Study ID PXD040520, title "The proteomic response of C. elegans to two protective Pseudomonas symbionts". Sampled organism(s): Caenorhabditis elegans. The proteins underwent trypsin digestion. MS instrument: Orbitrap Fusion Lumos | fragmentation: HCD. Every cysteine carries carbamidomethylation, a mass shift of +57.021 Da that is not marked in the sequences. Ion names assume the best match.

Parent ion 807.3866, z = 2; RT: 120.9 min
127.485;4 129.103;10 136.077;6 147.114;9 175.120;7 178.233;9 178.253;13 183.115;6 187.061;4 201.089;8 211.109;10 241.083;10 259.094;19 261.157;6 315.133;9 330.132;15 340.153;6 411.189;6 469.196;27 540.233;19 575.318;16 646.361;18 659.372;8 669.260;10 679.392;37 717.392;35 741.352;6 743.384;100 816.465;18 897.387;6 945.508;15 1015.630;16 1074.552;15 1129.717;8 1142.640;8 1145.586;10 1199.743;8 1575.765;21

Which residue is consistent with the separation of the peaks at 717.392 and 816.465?
Taking the difference yields 99.073, in agreement with valine (V), residue mass 99.068.

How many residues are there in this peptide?
A total of 15 residues.

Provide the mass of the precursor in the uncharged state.
Taking the proton mass 1.00728 off the m/z and then multiplying by 2 gives 1612.759 Da.

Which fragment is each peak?
mz,ion
147.114,y1+ +K
261.157,y2+ +N
575.318,y5+ +SNL
646.361,y6+ +A
717.392,y7+ +A
816.465,y8+ +V
945.508,y9+ +E
1074.552,y10+ +E
1145.586,y11+ +A
211.109,b2+ +[Gln->pyro-Glu]-QV
340.153,b3+ +E
469.196,b4+ +E
540.233,b5+ +A
897.387,b8+ +EEV
129.103,y1-H2O+
183.115,a2+
201.089,internal EA
241.083,internal EE-H2O
259.094,internal EE
330.132,internal EEA

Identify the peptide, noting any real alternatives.
[Gln->pyro-Glu]-QVEEAEEVAASNLNK
Est. probability: 99%

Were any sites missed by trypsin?
No missed cleavages.

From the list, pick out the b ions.
b2, b3, b4, b5 and b8.

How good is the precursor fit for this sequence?
The deviation from the calculated m/z of 807.3863 is +0.4 ppm.